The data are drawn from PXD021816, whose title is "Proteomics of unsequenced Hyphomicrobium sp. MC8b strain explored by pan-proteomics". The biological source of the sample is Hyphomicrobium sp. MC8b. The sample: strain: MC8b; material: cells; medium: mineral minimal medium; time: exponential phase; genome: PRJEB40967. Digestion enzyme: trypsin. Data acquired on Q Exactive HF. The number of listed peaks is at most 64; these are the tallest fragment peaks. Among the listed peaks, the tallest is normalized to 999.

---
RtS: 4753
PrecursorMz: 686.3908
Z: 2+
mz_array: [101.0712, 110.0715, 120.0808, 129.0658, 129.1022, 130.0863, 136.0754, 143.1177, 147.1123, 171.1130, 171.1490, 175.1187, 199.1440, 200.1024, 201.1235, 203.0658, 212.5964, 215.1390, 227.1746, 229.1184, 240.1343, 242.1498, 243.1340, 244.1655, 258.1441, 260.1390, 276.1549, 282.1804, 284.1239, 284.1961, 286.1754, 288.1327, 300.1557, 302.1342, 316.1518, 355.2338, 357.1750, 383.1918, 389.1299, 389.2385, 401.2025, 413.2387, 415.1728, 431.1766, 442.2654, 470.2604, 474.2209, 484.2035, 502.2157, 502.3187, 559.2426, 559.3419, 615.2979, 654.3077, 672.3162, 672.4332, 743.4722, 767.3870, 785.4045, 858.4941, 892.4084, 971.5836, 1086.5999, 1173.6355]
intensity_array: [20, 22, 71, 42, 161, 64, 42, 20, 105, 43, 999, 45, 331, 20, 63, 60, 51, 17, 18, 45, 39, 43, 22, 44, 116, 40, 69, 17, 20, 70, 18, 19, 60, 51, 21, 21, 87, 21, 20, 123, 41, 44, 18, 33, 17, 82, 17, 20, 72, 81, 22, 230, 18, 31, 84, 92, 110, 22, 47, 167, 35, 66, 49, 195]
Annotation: 129.1022 -> y1-H2O | 130.0863 -> y1-NH3 | 143.1177 -> int LG-CO | 147.1123 -> y1 | 171.1130 -> int LG | 171.1490 -> a2 | 199.1440 -> b2 | 201.1235 -> int DI-CO | 203.0658 -> int SD | 215.1390 -> int LE-CO | 227.1746 -> int LL | 229.1184 -> int DI | 242.1498 -> int ALG | 243.1340 -> int LE | 258.1441 -> y2-H2O | 276.1549 -> y2 | 284.1239 -> int VSD-H2O | 284.1961 -> int LGL | 286.1754 -> b3 | 300.1557 -> int IDA | 302.1342 -> int VSD | 316.1518 -> int SDI | 355.2338 -> int ALGL | 357.1750 -> int DALG | 383.1918 -> b4-H2O | 389.2385 -> y3 | 401.2025 -> b4 | 413.2387 -> int IDAL | 431.1766 -> int SDID | 502.3187 -> y4 | 559.3419 -> y5 | 672.4332 -> y6 | 743.4722 -> y7 | 858.4941 -> y8 | 971.5836 -> y9 | 1086.5999 -> y10 | 1173.6355 -> y11
Best candidate: VVSDIDALGLLEK
Confidence: 0.99
Mods: none
Elemental formula: C61H106N14O21
Theoretical neutral mass: 1370.7657 Da
Mass error: +1.0 ppm
Matched intensity: 79%
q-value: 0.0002